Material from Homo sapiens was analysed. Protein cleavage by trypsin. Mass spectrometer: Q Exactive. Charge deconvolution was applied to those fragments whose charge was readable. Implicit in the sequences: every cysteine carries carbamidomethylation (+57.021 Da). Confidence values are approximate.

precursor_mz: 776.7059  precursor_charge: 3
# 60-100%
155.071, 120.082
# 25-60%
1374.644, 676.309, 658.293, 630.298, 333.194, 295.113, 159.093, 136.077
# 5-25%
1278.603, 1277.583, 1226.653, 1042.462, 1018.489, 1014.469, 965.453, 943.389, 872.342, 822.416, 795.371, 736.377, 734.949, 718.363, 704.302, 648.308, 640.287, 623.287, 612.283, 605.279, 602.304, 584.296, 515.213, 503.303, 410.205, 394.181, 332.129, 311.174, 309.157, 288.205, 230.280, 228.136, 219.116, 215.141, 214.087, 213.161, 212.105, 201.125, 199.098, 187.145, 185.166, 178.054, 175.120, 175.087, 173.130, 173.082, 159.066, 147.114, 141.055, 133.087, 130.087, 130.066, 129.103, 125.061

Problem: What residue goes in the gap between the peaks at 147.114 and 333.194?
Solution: The interval measures 186.080 and matches tryptophan (W), residue mass 186.079.

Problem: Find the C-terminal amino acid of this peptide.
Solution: Lysine, symbol K.

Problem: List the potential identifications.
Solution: FM[+15.9949]VQTIFAPPNTSDMEAVWK
Confidence: 99%
Alternative assignments: n/a

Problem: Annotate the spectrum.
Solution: {"120.082": "imm F", "129.103": "y_1-H2O", "130.087": "y_1-NH3", "147.114": "y_1", "159.093": "imm W", "295.113": "b_2", "309.157": "PPN internal", "332.129": "MEA internal", "333.194": "y_2", "394.181": "b_3", "410.205": "PPNT internal", "503.303": "y_4", "515.213": "PNTSD internal", "605.279": "b_5-H2O", "623.287": "b_5", "630.298": "y_11-H2O^2", "718.363": "b_6-H2O", "736.377": "b_6", "965.453": "y_8", "1277.583": "y_11", "1374.644": "y_12"}

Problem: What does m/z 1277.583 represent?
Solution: That peak, m/z 1277.583, is y_11: the last 11 residues (PNTSDMEAVWK), charge 1+.

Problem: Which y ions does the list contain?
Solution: y1, y2, y4, y8, y11 and y12.

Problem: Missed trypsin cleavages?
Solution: It has none.

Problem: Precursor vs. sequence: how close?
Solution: Theoretical m/z = 776.7062, thus error = -0.3 ppm.